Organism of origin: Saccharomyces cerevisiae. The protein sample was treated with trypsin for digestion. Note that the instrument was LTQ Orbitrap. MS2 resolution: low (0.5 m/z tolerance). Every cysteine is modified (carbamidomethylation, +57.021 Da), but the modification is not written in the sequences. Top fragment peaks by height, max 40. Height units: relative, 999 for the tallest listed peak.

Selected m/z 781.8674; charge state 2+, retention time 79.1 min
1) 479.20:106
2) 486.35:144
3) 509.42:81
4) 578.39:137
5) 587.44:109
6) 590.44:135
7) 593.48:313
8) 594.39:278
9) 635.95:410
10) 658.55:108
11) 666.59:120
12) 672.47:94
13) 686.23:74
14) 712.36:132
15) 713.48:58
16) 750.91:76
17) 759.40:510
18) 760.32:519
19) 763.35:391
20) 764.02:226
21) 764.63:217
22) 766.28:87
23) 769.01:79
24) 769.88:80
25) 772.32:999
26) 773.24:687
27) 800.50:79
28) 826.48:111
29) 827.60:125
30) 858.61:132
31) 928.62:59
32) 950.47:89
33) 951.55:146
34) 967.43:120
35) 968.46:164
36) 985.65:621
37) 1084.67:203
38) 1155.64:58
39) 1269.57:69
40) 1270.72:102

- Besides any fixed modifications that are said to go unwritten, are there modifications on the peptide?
  No, none to report.

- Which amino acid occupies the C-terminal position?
  Lysine (K)

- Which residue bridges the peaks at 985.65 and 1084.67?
  The gap is 99.02, which matches valine (V), residue mass 99.07.

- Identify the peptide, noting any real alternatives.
  YEWVGQQYTNFK - 99%

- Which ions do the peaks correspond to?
  509.42 y4, 672.47 y5 +Y, 800.50 y6 +Q, 928.62 y7 +Q, 985.65 y8 +G, 1084.67 y9 +V, 1270.72 y10 +W, 635.95 y10++, 479.20 b3 +YEW, 578.39 b4 +V, 763.35 b6 +GQ, 1155.64 b9 +QYT, 1269.57 b10 +N, 968.46 y8-NH3